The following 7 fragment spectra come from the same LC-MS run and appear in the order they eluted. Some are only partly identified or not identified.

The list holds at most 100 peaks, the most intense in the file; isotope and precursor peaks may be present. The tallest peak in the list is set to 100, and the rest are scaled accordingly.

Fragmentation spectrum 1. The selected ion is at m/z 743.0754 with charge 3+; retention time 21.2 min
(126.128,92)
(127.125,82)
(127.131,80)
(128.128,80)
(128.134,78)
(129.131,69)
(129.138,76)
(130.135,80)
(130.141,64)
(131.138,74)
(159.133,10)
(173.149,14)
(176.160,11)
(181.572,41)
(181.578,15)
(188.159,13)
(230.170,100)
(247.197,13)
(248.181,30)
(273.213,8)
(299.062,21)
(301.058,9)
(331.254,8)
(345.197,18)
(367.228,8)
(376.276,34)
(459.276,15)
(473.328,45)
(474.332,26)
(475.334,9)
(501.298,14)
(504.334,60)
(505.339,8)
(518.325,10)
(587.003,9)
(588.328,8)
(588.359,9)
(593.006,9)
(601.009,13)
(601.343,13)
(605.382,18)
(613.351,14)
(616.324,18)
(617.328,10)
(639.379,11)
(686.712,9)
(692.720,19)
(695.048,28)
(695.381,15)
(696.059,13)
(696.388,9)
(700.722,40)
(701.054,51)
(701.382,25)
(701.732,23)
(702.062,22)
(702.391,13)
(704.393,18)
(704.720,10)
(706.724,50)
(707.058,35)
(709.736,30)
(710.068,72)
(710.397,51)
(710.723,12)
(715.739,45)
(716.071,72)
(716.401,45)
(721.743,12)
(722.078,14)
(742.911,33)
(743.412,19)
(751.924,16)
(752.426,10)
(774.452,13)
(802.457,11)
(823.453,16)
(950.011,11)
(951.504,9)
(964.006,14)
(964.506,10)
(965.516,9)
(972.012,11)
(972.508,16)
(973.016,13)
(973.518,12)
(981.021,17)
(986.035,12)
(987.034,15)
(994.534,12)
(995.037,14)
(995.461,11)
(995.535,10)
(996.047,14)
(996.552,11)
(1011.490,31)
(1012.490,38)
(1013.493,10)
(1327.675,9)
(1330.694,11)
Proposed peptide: no peptide assigned

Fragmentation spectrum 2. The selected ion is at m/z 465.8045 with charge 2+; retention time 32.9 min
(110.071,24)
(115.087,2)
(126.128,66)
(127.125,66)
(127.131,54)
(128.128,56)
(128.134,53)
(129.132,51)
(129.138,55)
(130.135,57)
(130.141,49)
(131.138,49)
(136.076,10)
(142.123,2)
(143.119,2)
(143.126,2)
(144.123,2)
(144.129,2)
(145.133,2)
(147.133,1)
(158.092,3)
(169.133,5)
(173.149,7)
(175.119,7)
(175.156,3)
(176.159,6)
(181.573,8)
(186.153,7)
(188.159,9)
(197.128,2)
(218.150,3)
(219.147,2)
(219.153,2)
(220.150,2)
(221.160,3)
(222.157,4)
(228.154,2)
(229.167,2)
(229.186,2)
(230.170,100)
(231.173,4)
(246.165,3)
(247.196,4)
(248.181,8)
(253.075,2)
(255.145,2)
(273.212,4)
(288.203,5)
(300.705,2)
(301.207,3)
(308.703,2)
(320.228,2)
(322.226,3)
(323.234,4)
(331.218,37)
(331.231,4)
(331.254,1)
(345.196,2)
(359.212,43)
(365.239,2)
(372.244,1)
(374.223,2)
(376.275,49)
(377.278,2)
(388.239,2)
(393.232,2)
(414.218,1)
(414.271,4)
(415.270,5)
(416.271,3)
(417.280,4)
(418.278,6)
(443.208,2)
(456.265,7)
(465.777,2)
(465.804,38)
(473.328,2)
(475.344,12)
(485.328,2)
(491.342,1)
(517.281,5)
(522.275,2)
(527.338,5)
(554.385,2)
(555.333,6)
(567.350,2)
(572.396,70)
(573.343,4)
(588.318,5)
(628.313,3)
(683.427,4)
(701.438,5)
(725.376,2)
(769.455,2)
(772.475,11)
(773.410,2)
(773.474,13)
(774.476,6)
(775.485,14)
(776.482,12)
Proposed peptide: no peptide assigned

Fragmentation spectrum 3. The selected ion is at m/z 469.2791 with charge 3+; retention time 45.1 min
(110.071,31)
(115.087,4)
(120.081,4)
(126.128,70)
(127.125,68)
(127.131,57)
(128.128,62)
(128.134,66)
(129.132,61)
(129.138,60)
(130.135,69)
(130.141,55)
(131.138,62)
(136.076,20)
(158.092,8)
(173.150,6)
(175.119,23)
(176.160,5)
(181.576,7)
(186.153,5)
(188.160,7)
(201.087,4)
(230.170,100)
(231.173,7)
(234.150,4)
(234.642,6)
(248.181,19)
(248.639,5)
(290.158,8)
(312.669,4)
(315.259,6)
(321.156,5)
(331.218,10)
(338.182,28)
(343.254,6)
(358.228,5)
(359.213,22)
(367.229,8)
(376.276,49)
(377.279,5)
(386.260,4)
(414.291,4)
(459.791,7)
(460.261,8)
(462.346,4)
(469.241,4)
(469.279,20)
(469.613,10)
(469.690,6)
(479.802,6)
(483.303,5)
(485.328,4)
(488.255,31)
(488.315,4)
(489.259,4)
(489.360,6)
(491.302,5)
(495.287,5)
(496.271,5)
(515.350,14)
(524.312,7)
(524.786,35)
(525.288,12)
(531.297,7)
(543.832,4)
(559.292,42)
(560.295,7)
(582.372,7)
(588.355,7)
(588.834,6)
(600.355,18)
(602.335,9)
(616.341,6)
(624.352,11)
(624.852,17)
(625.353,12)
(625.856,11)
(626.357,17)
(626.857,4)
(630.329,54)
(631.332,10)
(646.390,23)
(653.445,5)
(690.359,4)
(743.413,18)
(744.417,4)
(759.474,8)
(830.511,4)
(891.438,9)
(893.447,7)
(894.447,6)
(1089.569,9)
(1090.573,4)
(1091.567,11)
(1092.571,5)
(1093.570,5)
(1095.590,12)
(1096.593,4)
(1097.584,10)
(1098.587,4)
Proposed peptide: [TMT6plex]-EEAALMRK[TMT6plex] 0.95
Mass error: -0.7 ppm; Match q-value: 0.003; Protein match: Microtubule cross-linking factor 3 (Mtcl3, Q6NZL0); Order not fixed by the main ion series: M6-R7
Fragment matches: 126.128 reporter; 127.125 reporter; 127.131 reporter; 128.128 reporter; 128.134 reporter; 129.132 reporter; 129.138 reporter; 130.135 reporter; 130.141 reporter; 131.138 reporter; 230.170 tag ion; 231.173 tag ion isotope; 331.218 a1; 359.213 b1; 376.276 y1; 377.279 y1 isotope; 459.791 y6^2; 460.261 a2; 469.279 precursor^3; 469.613 precursor^3 isotope; 488.255 b2; 489.259 b2 isotope; 515.350 y2-NH3; 524.312 y7^2; 531.297 a3; 559.292 b3; 560.295 b3 isotope; 602.335 a4; 630.329 b4; 631.332 b4 isotope; 646.390 y3-NH3; 743.413 b5; 744.417 b5 isotope; 759.474 y4-NH3; 830.511 y5-NH3

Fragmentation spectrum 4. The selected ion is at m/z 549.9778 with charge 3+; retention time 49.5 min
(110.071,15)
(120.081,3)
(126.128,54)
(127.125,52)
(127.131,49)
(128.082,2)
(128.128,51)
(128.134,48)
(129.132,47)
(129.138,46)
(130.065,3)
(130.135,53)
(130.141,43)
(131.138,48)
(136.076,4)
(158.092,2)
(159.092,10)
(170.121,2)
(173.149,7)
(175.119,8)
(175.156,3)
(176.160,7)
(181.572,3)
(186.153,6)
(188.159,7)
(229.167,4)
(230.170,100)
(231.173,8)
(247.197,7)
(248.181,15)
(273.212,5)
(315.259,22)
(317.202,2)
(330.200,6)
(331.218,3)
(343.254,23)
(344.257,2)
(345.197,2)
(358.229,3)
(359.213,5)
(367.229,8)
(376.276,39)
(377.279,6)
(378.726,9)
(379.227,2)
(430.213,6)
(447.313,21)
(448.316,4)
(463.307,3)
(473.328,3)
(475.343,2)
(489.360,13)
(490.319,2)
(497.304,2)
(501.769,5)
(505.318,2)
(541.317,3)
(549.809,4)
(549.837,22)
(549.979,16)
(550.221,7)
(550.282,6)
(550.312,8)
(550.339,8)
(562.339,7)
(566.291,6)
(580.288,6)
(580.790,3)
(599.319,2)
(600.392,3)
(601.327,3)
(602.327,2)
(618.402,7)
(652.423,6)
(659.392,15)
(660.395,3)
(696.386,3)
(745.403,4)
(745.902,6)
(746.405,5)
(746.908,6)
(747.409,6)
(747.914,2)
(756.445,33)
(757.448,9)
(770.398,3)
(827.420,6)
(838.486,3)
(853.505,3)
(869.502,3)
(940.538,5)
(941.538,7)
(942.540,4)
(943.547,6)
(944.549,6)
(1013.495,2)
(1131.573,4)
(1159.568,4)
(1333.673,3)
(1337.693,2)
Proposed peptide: [TMT6plex]-QREGSGWELK[TMT6plex] 0.80
Fragment matches: 126.128 reporter; 127.125 reporter; 127.131 reporter; 128.128 reporter; 128.134 reporter; 129.132 reporter; 129.138 reporter; 130.135 reporter; 130.141 reporter; 131.138 reporter; 159.092 W immonium; 230.170 tag ion; 231.173 tag ion isotope; 358.229 b1; 376.276 y1; 377.279 y1 isotope; 489.360 y2; 497.304 b2-NH3; 549.979 precursor^3; 550.312 precursor^3 isotope; 580.288 b8^2; 580.790 b8^2 isotope; 600.392 y3-H2O; 618.402 y3; 770.398 b5-NH3; 827.420 b6-NH3; 1013.495 b7-NH3; 1131.573 a8; 1159.568 b8

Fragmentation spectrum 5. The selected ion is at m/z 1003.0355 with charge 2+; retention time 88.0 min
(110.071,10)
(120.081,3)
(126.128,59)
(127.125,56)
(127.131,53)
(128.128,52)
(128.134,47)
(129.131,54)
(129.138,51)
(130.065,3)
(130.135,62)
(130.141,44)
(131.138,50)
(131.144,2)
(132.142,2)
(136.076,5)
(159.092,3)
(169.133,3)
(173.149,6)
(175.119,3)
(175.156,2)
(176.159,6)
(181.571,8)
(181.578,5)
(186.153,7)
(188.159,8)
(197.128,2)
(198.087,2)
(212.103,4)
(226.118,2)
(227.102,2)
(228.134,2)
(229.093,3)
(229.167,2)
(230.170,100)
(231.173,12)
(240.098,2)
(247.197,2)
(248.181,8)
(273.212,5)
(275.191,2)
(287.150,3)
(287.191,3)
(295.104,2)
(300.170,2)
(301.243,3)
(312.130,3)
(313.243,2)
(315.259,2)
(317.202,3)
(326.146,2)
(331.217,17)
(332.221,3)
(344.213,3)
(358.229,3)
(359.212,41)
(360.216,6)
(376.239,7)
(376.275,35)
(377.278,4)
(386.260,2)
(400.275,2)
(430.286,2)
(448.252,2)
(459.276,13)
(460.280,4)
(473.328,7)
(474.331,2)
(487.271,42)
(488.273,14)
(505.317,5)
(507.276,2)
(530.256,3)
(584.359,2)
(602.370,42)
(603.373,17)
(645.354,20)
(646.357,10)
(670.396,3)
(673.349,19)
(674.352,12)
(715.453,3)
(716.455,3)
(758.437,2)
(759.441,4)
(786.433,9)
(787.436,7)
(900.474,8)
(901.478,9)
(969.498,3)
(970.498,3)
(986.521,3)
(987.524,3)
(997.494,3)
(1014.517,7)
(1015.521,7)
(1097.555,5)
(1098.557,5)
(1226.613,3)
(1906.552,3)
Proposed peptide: no peptide assigned
Seems to contain ions of: [TMT6plex]-EQWLNNM[Oxidation]QIPEK[TMT6plex] [z=2] - 376.275 y1; 487.271 b2; 505.317 y2; 602.370 y3; 673.349 b3; 715.453 y4; 786.433 b4; 900.474 b5; 1014.517 b6

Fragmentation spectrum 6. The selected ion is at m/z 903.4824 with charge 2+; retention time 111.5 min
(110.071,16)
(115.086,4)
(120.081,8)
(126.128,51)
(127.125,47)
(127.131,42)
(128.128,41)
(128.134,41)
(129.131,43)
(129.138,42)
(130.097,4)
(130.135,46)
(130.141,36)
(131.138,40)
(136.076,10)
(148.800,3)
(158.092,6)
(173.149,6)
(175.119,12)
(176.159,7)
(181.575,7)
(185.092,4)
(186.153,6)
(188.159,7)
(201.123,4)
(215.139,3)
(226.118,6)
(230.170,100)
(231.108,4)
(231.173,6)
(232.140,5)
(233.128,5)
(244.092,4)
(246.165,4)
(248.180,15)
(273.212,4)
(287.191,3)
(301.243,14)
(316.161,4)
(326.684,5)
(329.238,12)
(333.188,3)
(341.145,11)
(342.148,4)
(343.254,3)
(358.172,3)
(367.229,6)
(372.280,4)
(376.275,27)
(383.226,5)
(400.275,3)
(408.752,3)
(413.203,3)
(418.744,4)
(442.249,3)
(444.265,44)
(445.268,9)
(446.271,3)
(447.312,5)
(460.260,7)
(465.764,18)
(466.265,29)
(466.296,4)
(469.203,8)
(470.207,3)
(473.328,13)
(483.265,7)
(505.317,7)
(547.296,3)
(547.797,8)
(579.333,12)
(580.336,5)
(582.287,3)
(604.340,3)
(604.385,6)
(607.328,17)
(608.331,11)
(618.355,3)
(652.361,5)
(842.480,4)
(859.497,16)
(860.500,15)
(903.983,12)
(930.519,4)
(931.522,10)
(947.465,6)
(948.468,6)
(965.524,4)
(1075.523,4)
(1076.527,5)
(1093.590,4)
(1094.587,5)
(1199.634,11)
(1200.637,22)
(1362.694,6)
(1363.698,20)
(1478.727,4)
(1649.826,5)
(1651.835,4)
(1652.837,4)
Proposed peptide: no peptide assigned

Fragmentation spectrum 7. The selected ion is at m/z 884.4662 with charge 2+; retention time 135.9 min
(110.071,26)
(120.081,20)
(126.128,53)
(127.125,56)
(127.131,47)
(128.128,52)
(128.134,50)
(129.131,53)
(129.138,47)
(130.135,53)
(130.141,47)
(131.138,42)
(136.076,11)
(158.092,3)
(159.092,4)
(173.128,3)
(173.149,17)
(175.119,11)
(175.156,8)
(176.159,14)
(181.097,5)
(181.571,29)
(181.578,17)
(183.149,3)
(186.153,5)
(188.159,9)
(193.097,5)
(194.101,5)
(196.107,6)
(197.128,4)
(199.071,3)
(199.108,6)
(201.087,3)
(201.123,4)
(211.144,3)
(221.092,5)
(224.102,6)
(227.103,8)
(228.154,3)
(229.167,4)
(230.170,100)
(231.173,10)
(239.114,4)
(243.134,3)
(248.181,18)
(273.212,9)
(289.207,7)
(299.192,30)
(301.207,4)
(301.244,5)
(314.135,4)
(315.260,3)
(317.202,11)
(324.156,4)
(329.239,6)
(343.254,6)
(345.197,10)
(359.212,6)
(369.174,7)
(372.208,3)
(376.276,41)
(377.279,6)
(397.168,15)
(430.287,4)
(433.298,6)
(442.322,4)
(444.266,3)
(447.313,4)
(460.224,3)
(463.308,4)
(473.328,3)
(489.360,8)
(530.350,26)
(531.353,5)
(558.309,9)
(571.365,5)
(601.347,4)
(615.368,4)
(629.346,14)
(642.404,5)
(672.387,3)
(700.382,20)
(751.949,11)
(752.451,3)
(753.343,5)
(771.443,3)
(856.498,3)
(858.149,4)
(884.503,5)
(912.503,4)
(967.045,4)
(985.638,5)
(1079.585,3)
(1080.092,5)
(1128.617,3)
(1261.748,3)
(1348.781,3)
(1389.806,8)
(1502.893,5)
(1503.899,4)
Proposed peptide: no peptide assigned

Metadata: Organism(s): Mus musculus. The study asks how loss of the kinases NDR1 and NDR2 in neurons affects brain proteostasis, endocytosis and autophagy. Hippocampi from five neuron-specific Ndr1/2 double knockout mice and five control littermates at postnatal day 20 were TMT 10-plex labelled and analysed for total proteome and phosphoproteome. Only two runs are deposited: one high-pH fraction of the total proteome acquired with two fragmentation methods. Hippocampus lysis, trypsin digestion, TMT 10-plex labelling, pooling, C18 cleanup, sequential TiO2/Fe-NTA phosphoenrichment (flow-through for total proteome), high-pH reversed-phase fractionation; DDA on Orbitrap Eclipse with HCD MS2 or SPS MS3. Sample conditions: strain: C57BL/6J background; material: hippocampus; time: postnatal day 20; extract: total proteome (phospho-enrichment flow-through), high-pH reversed-phase fraction; tmt mix: 5 control and 5 Ndr1/2 double knockout hippocampi; fraction: high-pH fraction 4. The sample was digested using trypsin. Run on Orbitrap Eclipse, fragmented with HCD.